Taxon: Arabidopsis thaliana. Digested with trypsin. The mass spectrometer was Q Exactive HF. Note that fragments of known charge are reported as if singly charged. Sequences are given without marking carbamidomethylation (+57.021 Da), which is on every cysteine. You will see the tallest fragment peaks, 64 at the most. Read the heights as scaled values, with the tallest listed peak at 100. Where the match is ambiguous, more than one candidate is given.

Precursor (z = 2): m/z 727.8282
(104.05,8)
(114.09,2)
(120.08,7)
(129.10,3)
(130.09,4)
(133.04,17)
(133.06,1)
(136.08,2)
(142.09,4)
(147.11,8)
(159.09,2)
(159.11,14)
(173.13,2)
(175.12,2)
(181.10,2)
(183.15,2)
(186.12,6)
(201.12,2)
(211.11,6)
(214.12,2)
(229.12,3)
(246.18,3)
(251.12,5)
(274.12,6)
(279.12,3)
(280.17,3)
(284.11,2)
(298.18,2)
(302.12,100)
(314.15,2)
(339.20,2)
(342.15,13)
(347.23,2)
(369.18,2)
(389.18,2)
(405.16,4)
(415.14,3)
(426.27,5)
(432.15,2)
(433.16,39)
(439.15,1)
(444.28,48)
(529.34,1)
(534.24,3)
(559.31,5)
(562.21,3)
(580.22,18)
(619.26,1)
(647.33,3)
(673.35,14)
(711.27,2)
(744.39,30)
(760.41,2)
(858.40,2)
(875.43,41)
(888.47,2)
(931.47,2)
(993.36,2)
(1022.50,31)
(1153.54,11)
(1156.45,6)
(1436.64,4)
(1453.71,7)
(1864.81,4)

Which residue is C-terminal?
Lysine (K).

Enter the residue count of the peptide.
12 residues in total.

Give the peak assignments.
imm(M)	104.05
a1	114.09
imm(F)	120.08
y1-H2O	129.10
y1-NH3	130.09
imm(C(cam))	133.04
b1	142.09
y1	147.11
internal TV-CO	173.13
internal TV	201.12
y2	246.18
internal MF-CO	251.12
a2	274.12
internal MF	279.12
internal PTV-H2O	280.17
b2-H2O	284.11
internal PTV	298.18
b2	302.12
y3	347.23
a3	405.16
b3-H2O	415.14
y4-H2O	426.27
internal MAND	432.15
b3	433.16
internal CMF	439.15
y4	444.28
y5	559.31
b4-H2O	562.21
b4	580.22
y6	673.35
b5	711.27
y7	744.39
y8-NH3	858.40
y8	875.43
b8-H2O	993.36
y9	1022.50
y10	1153.54

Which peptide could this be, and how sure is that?
1) [+27.9949]-ICMFMANDPTVK	good, 90%

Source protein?
Methylcrotonoyl-CoA carboxylase beta chain, mitochondrial (MCCB, Q9LDD8), residues 148 to 159; number of other genes with the same peptide: 1.

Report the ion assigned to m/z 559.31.
The peak at m/z 559.31 is the ion y5, which here means the last 5 residues (DPTVK), charge 1+.